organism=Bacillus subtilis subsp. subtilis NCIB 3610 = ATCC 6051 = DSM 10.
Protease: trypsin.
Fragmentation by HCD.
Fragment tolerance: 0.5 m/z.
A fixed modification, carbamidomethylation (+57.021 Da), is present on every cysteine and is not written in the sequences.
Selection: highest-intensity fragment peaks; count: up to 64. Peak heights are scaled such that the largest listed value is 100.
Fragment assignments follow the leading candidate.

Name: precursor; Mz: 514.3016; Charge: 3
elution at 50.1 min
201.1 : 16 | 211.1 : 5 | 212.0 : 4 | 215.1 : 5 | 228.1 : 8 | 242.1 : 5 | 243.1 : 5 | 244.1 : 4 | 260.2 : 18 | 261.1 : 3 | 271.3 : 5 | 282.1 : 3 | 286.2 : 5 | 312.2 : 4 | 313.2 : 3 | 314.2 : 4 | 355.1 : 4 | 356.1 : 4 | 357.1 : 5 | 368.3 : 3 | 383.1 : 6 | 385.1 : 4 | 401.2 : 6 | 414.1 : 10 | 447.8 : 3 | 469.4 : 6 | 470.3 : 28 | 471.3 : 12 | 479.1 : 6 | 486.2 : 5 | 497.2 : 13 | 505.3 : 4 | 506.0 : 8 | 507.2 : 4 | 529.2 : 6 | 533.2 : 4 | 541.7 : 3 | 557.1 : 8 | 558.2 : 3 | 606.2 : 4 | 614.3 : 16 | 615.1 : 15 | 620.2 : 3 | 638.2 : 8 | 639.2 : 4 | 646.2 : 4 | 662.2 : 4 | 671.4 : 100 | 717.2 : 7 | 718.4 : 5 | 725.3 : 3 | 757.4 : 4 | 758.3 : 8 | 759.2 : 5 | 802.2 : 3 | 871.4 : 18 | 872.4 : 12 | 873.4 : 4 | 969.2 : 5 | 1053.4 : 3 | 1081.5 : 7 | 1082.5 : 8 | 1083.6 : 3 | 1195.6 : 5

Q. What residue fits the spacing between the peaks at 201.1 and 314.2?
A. Observed difference: 113.1. Matching residue: leucine or isoleucine (L/I). Residue mass: 113.1.

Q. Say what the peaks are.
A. 260.2 = y2, 470.3 = y4, 557.1 = y9++, 614.3 = y10++, 671.4 = y11++, 201.1 = b2, 314.2 = b3, 286.2 = a3, 471.3 = y4 isotope

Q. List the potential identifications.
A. SIINQMLRDPILK
Confidence: very high

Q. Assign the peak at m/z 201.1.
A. The ion b2 gives the peak at m/z 201.1; it corresponds to the first 2 residues (SI), charge 1+.

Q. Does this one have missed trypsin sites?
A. No cut occurred after R8, so the count is 1.